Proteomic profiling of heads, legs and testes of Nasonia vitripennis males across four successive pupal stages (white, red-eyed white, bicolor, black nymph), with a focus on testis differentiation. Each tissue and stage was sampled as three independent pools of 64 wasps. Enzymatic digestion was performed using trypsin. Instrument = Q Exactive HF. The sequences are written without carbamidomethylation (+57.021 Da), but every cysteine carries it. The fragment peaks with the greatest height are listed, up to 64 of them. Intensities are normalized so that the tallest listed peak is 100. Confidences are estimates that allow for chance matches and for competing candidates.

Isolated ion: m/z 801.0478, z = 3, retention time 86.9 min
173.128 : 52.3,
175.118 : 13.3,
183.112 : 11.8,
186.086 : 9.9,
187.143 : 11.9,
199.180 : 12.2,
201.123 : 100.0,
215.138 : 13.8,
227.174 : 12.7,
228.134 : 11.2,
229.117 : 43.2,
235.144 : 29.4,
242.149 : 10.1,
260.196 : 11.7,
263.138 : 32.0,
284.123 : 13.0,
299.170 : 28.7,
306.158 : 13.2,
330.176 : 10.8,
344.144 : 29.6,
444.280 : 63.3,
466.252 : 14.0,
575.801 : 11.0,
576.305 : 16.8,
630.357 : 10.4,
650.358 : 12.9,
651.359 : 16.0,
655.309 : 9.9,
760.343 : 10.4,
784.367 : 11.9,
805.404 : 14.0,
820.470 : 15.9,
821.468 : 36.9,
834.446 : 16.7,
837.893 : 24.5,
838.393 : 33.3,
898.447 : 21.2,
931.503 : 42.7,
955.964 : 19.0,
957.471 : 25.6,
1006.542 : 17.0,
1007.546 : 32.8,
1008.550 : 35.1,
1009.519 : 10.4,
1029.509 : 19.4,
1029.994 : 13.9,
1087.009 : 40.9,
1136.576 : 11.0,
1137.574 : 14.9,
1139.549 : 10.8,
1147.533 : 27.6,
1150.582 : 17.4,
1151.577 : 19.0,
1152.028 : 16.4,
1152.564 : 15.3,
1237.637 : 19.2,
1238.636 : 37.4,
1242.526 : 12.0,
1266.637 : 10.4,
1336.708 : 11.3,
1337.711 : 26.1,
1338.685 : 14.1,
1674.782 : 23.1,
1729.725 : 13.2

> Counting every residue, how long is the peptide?
19 residues long.

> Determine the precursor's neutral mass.
2400.122 Da. Working: subtract the proton mass 1.00728 from the m/z, then multiply by 3.

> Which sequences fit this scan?
VEDFDWDRPFYPGFWPSLK
Confidence: near certain, 99%

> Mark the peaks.
201.123	a2
229.117	b2
260.196	y2
344.144	b3
444.280	y4
466.252	y8++
630.357	y5
805.404	y13++
834.446	y7
898.447	y14++
931.503	y8
955.964	y15++
1087.009	y17++
1338.685	y11

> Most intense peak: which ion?
Ion a2 is the peak at m/z 201.123: the first 2 residues (VE), charge 1+, minus CO.

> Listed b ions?
b2 and b3.